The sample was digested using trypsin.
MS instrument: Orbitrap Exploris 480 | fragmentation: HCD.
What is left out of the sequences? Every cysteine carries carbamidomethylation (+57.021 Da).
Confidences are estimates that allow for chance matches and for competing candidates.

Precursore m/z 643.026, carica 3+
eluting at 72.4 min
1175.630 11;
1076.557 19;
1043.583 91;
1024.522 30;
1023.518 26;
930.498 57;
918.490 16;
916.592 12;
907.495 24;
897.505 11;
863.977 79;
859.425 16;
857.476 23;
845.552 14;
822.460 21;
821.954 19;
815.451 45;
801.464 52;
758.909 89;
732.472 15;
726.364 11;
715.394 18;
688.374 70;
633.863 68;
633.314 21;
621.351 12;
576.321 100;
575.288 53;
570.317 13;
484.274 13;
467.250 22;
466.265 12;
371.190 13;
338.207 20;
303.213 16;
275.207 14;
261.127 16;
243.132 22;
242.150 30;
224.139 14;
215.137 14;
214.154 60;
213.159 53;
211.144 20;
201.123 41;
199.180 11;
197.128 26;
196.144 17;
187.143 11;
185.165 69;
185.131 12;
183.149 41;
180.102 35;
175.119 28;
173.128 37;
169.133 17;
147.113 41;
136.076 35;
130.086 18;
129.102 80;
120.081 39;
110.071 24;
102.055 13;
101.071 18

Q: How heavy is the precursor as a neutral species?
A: That works out to 1926.056 Da: (m/z − 1.00728) × 3.

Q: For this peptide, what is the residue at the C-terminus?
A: Residue: lysine (K).

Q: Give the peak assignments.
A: y1+ (147.113), y2+ (275.207), y8+ (845.552), y13++ (715.394), y14++ (758.909), y15++ (815.451), y16++ (863.977), y17++ (907.495), b2+ (201.123), y1-H2O+ (129.102), y1-NH3+ (130.086), y11-NH3++ (576.321), b12-NH3++ (633.314), a2+ (173.128), imm H (110.071), imm F (120.081)

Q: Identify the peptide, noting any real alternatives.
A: ISPLSFNDHALSSIGIKK (confidence 99%)
Likely also present: QILEIISQNAR [z=2] - y1+ (175.119), b2+ (242.150), b4+ (484.274), y5+ (575.288), y6+ (688.374), y8+ (930.498), y9+ (1043.583)